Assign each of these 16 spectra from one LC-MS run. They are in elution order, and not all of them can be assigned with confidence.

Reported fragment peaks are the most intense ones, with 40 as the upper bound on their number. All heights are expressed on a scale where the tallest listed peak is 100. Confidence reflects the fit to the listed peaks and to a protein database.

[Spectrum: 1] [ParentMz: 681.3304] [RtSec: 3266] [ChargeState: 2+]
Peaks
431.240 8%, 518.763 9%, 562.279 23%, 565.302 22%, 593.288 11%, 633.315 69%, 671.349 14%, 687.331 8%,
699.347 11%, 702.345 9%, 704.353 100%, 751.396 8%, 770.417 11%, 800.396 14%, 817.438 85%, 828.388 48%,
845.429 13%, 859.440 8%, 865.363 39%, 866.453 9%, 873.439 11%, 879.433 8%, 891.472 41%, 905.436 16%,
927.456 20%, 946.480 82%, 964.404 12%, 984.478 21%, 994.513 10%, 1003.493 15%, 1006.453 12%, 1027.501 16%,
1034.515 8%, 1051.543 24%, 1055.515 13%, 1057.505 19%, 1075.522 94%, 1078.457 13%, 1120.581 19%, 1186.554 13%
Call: GTQEELAAMQQR (prob. 0.99)
Share of listed intensity explained: 52%; Residues whose order the peaks leave open: G1-Q3, Q10-R12
Marked peaks: 431.24 y3; 562.28 y4; 633.32 y5; 704.35 y6; 817.44 y7; 946.48 y8; 1075.52 y9; 687.33 y6-NH3; 1057.51 y9-H2O; 1186.55 y10-NH3; 593.29 y10-H2O++

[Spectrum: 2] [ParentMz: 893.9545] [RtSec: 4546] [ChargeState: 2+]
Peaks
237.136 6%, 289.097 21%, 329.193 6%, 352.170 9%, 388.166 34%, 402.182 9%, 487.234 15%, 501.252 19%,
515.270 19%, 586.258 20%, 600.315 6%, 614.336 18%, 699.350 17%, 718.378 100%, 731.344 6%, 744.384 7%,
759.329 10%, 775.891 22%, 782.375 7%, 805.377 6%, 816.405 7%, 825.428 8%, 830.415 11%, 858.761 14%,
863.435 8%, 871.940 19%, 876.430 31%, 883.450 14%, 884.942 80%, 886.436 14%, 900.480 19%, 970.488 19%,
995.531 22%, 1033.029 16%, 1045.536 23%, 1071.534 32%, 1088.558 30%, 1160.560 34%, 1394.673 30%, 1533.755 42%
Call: HVDYAITSPFGGGRPGR (prob. 0.90)
Share of listed intensity explained: 52%; Residues whose order the peaks leave open: Y4-A5, T7-S8, P9-R14, P15-R17
Marked peaks: 329.19 y3; 900.48 y9; 1088.56 y11; 718.38 y14++; 775.89 y15++; 825.43 y16++; 237.14 b2; 586.26 b5; 699.35 b6; 883.45 y9-NH3; 970.49 y10-NH3; 1071.53 y11-NH3; 1533.76 y15-NH3; 816.41 y16-H2O++; 782.38 b7-H2O; 884.94 prec-H2O++

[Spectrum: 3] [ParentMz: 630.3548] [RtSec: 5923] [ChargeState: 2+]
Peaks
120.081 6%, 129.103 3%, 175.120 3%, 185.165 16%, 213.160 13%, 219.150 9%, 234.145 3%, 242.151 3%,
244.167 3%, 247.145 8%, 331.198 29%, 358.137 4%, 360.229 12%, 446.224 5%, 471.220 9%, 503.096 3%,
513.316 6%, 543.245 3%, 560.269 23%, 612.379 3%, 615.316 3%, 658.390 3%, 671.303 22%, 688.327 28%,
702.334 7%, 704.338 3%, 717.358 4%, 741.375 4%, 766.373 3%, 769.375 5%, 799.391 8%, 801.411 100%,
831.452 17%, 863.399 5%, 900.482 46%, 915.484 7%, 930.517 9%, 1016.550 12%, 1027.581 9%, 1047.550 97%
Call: LVFVIQNDPSK (prob. 0.99)
Share of listed intensity explained: 79%; Residues whose order the peaks leave open: L1-V2, S10-K11
Marked peaks: 234.15 y2; 331.20 y3; 446.22 y4; 560.27 y5; 688.33 y6; 801.41 y7; 900.48 y8; 1047.55 y9; 213.16 b2; 360.23 b3; 129.10 y1-H2O; 543.25 y5-NH3; 671.30 y6-NH3; 185.17 a2; 219.15 int. VF-CO; 242.15 int. IQ; 247.15 int. VF; 358.14 int. QND; 471.22 int. IQND; 120.08 imm(F)

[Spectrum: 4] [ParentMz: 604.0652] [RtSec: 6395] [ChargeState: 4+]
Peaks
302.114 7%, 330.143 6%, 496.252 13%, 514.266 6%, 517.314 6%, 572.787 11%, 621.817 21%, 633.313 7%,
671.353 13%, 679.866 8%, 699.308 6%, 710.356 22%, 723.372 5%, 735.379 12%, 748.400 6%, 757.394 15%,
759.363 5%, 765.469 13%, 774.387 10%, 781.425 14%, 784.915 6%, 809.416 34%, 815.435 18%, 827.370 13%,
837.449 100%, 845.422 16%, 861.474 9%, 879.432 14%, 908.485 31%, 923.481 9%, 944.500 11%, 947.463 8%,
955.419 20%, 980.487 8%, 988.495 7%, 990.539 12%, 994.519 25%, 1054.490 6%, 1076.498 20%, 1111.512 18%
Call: [Gln->pyro-Glu]-QLLLDRDPHGNVQVAM[Oxidation]IHTEK (prob. 0.90)
Share of listed intensity explained: 37%; Residues whose order the peaks leave open: Q1-D7, P8-N11, M16-I17, H18-K21
Marked peaks: 514.27 y4; 774.39 y6; 845.42 y7; 837.45 b7; 621.82 b11++; 671.35 b12++; 735.38 b13++; 784.92 b14++; 496.25 y4-H2O; 781.43 y7-CH4SO; 633.31 int. PHGNVQ

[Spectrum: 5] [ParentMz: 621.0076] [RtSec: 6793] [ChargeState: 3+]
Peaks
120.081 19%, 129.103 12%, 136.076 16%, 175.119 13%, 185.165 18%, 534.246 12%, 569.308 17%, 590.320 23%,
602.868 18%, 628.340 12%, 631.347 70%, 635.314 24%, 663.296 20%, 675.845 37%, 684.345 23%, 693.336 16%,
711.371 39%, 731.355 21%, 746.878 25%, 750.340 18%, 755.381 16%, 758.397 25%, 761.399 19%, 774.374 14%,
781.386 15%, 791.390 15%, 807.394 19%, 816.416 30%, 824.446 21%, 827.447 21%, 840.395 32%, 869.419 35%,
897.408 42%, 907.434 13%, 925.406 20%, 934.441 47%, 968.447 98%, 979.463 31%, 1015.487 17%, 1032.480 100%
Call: IVQGIGANFHIHGLEAGK (prob. 0.60)
Marked peaks: 711.37 y7; 824.45 y8; 675.85 y13++; 129.10 y1-H2O; 816.42 y16-NH3++; 185.17 a2; 120.08 imm(F)

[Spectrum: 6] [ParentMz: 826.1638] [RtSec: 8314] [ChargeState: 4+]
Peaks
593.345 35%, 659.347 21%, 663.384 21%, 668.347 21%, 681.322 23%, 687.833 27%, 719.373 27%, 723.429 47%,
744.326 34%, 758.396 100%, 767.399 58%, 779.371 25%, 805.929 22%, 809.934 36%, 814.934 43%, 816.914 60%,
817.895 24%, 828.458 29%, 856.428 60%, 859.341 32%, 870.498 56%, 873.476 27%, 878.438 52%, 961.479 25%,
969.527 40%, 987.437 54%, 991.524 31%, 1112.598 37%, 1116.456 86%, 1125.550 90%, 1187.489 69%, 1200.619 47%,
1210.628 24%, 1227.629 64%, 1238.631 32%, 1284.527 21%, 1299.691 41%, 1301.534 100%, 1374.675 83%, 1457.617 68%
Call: HAIISAPAKDETTPTLVVGVNAEQDYESSMK (prob. 0.90)
Share of listed intensity explained: 40%; Residues whose order the peaks leave open: H1-A6, P7-T13, P14-T15, L16-V17, G19-V20, E23-Q24, Y26-K31
Marked peaks: 744.33 y6; 859.34 y7; 1116.46 y9; 1187.49 y10; 1301.53 y11; 1457.62 y13; 593.35 b6; 668.35 b13++; 767.40 b15++; 873.48 b17++; 1284.53 y11-NH3; 659.35 b13-H2O++; 758.40 b15-H2O++; 814.93 b16-H2O++

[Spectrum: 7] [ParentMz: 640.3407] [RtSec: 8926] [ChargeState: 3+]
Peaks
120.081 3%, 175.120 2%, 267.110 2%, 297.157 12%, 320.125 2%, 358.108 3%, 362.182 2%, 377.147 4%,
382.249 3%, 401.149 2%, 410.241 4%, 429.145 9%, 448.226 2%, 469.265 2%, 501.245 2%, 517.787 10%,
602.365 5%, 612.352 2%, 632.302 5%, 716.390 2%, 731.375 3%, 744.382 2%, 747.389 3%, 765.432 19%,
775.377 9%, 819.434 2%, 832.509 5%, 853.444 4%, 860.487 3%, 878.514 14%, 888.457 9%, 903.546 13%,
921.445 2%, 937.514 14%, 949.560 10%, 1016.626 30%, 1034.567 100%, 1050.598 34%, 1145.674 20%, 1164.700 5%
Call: DGFGVPAQIPPEVSQHIK (prob. 0.90)
Share of listed intensity explained: 41%; Residues whose order the peaks leave open: D1-F3, V5-I9, P11-V13, S14-K18
Marked peaks: 612.35 y5; 937.51 y8; 469.27 y8++; 1034.57 y9; 517.79 y9++; 320.13 b3; 377.15 b4; 297.16 int. PAQ; 410.24 int. PAQI; 120.08 imm(F)
Probable second peptide in the scan: ILTALYVQSLR (2+), giving 175.12 y1; 602.37 y5; 765.43 y6; 878.51 y7; 1050.60 y9

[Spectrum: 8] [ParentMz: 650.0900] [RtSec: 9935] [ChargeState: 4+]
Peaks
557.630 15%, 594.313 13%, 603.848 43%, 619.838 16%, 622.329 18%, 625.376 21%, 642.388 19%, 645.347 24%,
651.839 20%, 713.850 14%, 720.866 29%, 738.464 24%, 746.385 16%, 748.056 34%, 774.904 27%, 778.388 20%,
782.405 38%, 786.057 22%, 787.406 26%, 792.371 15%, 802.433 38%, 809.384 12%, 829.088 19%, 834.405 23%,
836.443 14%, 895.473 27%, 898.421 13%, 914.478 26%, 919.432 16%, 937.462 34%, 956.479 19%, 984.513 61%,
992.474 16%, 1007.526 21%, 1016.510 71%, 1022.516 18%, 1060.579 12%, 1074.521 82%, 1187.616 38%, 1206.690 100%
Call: LGAGGPLGM[Oxidation]SHPYHPGSNLLHLLDK (prob. 0.90)
Share of listed intensity explained: 39%; Residues whose order the peaks leave open: L1-A3, P6-L7, G8-M9, S10-H11, P12-H14, P15-L19, H21-K25
Marked peaks: 625.38 y5; 738.46 y6; 1206.69 y11; 603.85 y11++; 802.43 y14++; 914.48 y16++; 1016.51 y18++; 748.06 y20+++; 786.06 y22+++; 984.51 y18-CH4SO++

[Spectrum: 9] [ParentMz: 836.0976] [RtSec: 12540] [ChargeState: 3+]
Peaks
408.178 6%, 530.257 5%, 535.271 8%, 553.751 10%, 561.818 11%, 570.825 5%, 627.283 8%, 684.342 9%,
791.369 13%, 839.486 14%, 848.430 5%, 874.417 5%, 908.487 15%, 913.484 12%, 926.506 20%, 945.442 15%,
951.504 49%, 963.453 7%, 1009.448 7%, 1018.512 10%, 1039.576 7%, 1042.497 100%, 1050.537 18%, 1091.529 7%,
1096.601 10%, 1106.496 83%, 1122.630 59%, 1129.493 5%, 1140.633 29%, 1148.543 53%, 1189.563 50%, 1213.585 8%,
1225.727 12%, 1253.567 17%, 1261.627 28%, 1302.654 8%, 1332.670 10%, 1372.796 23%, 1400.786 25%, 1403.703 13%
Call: GRPIVSASASLTIFPAM[Oxidation]FNPEER (prob. 0.90)
Share of listed intensity explained: 67%; Residues whose order the peaks leave open: G1-A9, A16-M17, F18-N19, P20-R23
Marked peaks: 530.26 y4; 791.37 y6; 1009.45 y8; 1106.50 y9; 553.75 y9++; 1253.57 y10; 627.28 y10++; 839.49 b9; 926.51 b10; 1039.58 b11; 1140.63 b12; 570.83 b12++; 1400.79 b14; 945.44 y8-CH4SO; 1042.50 y9-CH4SO; 1189.56 y10-CH4SO; 1302.65 y11-CH4SO; 1403.70 y12-CH4SO; 908.49 b10-H2O; 1122.63 b12-H2O; 561.82 b12-H2O++; 1372.80 a14

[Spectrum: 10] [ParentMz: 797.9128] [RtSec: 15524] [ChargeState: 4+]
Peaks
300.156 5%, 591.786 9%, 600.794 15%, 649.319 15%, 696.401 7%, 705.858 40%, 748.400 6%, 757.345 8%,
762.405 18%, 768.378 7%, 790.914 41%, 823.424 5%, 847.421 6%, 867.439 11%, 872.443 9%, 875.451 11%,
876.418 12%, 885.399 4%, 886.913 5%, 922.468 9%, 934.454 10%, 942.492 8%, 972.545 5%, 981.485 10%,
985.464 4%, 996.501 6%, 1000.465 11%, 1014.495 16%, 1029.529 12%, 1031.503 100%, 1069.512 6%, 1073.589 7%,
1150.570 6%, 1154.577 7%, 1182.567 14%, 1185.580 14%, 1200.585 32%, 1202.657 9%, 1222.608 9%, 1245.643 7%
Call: SHQDNHPLASLPLLGYSLTIPSESENIQK (prob. 0.90)
Share of listed intensity explained: 61%; Residues whose order the peaks leave open: S1-A9, S10-L11, S17-L18, T19-I20, E23-K29
Marked peaks: 847.42 y7; 934.45 y8; 1031.50 y9; 1245.64 y11; 1000.47 b9; 1200.59 b11; 600.79 b11++; 649.32 b12++; 705.86 b13++; 762.41 b14++; 790.91 b15++; 872.44 b16++; 1182.57 b11-H2O; 591.79 b11-H2O++

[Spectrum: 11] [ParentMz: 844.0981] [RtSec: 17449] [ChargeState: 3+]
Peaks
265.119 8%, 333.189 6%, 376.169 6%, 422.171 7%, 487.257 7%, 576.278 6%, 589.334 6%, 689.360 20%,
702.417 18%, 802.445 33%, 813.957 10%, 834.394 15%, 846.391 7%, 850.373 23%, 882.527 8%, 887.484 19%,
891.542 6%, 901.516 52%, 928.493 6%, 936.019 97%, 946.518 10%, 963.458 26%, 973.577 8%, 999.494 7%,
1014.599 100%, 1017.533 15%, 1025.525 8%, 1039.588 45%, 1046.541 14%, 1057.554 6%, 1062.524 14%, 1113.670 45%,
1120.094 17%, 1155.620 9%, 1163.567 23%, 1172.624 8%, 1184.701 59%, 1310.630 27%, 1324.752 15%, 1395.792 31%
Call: EYFGYPFEILVRPSDTLNEIK (prob. 0.90)
Share of listed intensity explained: 24%; Residues whose order the peaks leave open: E1-G4, E8-V11, R12-K21
Marked peaks: 1172.62 y10; 813.96 y14++; 887.48 y15++; 936.02 y16++; 1017.53 y17++; 999.49 y9-NH3; 1155.62 y10-NH3; 422.17 b3-H2O; 1062.52 b18-H2O++; 265.12 a2; 487.26 int. PFEI
Probable second peptide in the scan: LLAGM[Oxidation]AVLVLLQDGTR (2+), giving 333.19 y3; 689.36 y6; 802.45 y7; 1184.70 y11

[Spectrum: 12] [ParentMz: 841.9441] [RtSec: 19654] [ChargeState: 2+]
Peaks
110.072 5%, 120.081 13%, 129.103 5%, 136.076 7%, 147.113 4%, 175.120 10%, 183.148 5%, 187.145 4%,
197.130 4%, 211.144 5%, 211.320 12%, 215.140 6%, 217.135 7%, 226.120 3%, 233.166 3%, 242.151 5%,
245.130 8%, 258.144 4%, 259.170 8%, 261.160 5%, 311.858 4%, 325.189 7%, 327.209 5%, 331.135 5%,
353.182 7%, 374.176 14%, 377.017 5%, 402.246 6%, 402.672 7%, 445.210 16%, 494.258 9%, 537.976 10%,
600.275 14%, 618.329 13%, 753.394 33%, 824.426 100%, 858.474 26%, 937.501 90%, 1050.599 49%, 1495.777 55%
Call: TSPFEALLASSFSGLR (prob. 0.90)
Share of listed intensity explained: 40%; Residues whose order the peaks leave open: T1-A6, S10-L15
Marked peaks: 175.12 y1; 753.39 y7; 824.43 y8; 1050.60 y10; 258.14 a3; 217.14 int. PF-CO; 245.13 int. PF; 445.21 int. PFEA; 120.08 imm(F)

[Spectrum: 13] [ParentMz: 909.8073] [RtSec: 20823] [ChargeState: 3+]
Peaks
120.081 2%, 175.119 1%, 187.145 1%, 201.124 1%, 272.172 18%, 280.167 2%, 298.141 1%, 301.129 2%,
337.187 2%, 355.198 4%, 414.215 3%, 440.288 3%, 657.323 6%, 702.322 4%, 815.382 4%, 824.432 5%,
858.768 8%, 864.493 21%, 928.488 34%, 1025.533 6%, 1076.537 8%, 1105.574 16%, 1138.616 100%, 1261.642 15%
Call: YHLPAIEAESLSDFLLPM[Oxidation]LAIDPR (prob. 0.90)
Share of listed intensity explained: 38%; Residues whose order the peaks leave open: Y1-H2, P4-E7, A8-L16, P17-D22
Marked peaks: 175.12 y1; 272.17 y2; 928.49 y8; 301.13 b2; 414.22 b3; 824.43 b7; 864.49 y8-CH4SO; 1105.57 b20-H2O++; 120.08 imm(F)

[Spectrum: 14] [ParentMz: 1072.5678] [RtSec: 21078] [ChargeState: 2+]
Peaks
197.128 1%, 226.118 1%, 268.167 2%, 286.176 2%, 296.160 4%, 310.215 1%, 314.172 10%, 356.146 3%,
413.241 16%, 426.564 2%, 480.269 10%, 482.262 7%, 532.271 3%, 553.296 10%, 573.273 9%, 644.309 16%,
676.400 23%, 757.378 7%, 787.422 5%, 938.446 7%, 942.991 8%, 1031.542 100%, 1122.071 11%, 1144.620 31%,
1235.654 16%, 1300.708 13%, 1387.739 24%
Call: [Acetyl]-ASLVC[Carbamidomethyl]AISGVIPEEPVFSVK (prob. 0.90)
Share of listed intensity explained: 77%; Residues whose order the peaks leave open: A1-L3, G9-V10, P12-E14, P15-K20
Marked peaks: 676.40 y6; 1031.54 y9; 1144.62 y10; 1300.71 y12; 1387.74 y13; 314.17 b3; 413.24 b4; 573.27 b5; 644.31 b6; 757.38 b7; 787.42 y7-H2O; 296.16 b3-H2O; 286.18 a3; 197.13 int. PV; 356.15 int. PEE

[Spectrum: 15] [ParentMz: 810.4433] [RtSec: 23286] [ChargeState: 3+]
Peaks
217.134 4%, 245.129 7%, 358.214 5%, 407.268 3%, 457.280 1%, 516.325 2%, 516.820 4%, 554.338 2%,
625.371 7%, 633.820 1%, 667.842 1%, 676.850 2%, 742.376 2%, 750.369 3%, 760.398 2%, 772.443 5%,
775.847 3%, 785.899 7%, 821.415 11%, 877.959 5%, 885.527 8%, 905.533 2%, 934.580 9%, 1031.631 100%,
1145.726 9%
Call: LHHSLGM[Oxidation]AVGFVSFAALLPFLVS (prob. 0.60)
Marked peaks: 676.85 b13++; 750.37 b14++; 785.90 b15++; 821.42 b16++; 877.96 b17++; 667.84 b13-H2O++
Probable second peptide in the scan: VEPFLPPLVFAFLK (2+), giving 407.27 y3; 625.37 y5; 934.58 y8; 1031.63 y9

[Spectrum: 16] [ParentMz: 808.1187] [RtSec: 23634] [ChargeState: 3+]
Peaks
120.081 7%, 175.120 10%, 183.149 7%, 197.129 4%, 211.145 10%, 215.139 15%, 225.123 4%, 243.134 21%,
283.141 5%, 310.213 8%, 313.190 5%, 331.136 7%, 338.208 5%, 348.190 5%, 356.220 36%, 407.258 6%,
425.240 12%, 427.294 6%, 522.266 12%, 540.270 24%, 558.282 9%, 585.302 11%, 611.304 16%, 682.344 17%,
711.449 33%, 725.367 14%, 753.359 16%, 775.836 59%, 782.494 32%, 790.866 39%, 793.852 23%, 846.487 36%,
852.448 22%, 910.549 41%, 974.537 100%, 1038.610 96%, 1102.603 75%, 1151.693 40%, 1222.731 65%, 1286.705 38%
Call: ELLVPLVDDAAALQQALQM[Oxidation]LVR (prob. 0.90)
Share of listed intensity explained: 72%; Residues whose order the peaks leave open: E1-L2, V4-A11, A12-L13, A16-V21
Marked peaks: 175.12 y1; 846.49 y7; 974.54 y8; 1102.60 y9; 1286.71 y11; 243.13 b2; 356.22 b3; 711.45 y6-CH4SO; 782.49 y7-CH4SO; 910.55 y8-CH4SO; 1038.61 y9-CH4SO; 1151.69 y10-CH4SO; 1222.73 y11-CH4SO; 225.12 b2-H2O; 338.21 b3-H2O; 215.14 a2; 310.21 int. LVP; 313.19 int. ALQ; 425.24 int. PLVD; 540.27 int. PLVDD; 611.30 int. PLVDDA

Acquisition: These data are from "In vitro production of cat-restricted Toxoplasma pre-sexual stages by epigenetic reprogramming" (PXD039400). Species in the dataset: Homo sapiens and Toxoplasma gondii RH. Recorded for this sample: strain: RH AP2XII-1 mAID / AP2XI-2 mAID; material: infected human foreskin fibroblast cells; genotype: AP2XII-1 and AP2XI-2 conditional double knockdown (auxin-inducible degron); treatment: indole-3-acetic acid (AP2 depletion); time: 48 h; medium: DMEM with 10% fetal bovine serum. Cleavage enzyme: trypsin. Mass spectrometer: Q Exactive HF.